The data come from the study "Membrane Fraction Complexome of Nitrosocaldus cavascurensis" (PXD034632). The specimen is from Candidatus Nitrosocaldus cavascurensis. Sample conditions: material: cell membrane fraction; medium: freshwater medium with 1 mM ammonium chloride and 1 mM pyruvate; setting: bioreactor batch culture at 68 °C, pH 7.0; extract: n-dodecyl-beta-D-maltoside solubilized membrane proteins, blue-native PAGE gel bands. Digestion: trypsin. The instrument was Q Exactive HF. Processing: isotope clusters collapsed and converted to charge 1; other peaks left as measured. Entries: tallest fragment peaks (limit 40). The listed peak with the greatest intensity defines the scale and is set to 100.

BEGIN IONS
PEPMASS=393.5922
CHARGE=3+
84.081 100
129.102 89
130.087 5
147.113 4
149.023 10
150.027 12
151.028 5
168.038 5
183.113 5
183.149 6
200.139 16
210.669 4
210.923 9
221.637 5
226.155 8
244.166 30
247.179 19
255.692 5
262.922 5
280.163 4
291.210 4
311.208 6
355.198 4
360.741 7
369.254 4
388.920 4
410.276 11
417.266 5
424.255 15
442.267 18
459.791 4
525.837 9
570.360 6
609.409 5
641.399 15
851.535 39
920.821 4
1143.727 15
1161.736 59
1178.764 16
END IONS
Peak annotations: y1 +K (147.113); y2 +P (244.166); y4 +PT (442.267); y4^2+ (221.637); y5 +K (570.360); y6 +A (641.399); y8 +PI (851.535); y10^2+ +AK (525.837); b2 +KA (200.139); b6 (609.409); b7^2+ +K (369.254); y1-H2O (129.102); y1-NH3 (130.087); y2-H2O (226.155); y4-H2O (424.255); y8-H2O^2+ (417.266); b2-NH3 (183.113); b3-NH3 (311.208); b7-NH3^2+ (360.741); b9-NH3^2+ (459.791); p (1178.764); internal-AKPI (410.276); K-NH3 immonium (84.081)
Interpretation: KAKPIAKPTPK
ID confidence: 99%
PTMs: none
Monoisotopic mass: 1177.7547 Da
Share of listed intensity explained: 71%
Bond coverage: 8 of 10
Taxon: Candidatus Nitrosocaldus
Precursor neutral mass: 1177.755 Da
Residues the ladder does not order: P4-I5, P8-T9